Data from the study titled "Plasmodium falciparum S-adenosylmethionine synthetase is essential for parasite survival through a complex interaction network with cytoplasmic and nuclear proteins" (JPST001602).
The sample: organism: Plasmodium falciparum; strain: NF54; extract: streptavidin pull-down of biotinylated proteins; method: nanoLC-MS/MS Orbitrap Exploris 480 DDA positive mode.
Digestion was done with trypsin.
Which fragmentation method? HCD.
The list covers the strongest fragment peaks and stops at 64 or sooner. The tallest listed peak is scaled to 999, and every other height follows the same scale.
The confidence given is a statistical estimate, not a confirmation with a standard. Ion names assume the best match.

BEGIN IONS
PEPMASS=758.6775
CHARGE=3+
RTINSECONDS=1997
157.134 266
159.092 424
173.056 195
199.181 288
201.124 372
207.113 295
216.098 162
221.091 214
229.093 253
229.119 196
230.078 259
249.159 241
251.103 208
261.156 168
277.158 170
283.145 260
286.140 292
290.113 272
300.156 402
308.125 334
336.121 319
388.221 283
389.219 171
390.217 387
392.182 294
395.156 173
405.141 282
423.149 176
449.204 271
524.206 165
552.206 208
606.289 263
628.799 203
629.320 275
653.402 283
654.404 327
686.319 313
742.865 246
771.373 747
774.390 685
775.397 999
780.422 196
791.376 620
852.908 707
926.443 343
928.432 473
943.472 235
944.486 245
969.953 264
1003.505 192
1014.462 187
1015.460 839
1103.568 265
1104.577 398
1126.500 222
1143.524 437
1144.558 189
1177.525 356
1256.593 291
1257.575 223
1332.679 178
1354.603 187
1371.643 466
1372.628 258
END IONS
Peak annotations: 390.217 (y3) | 606.289 (y5) | 791.376 (y7) | 928.432 (y8) | 1015.460 (y9) | 1143.524 (y10) | 1256.593 (y11) | 628.799 (y11^2) | 1371.643 (y12) | 686.319 (y12^2) | 742.865 (y13^2) | 771.373 (y14^2) | 852.908 (y15^2) | 926.443 (y16^2) | 969.953 (y17^2) | 173.056 (b2) | 336.121 (b3) | 423.149 (b4) | 1126.500 (y10-NH3) | 1354.603 (y12-NH3) | 405.141 (b4-H2O) | 552.206 (b5-H2O) | 308.125 (a3) | 395.156 (a4) | 201.124 (internal ID-CO) | 216.098 (internal QS) | 221.091 (internal GY) | 229.119 (internal ID) | 251.103 (internal YS) | 286.140 (internal GID) | 449.204 (internal YGID) | 159.092 (imm. W)
Potential peptides:
- N(deam)GYSFYGIDLQSHGQSEGWK, probability 98%
PTMs: deamidation on N1; Theoretical neutral mass: 2273.0025 Da; Precursor error: +3.6 ppm; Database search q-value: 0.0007; Neutral mass: 2273.011 Da; Stretches of unproven order: N1-G2, G14-Q15, S16-E17, G18-K20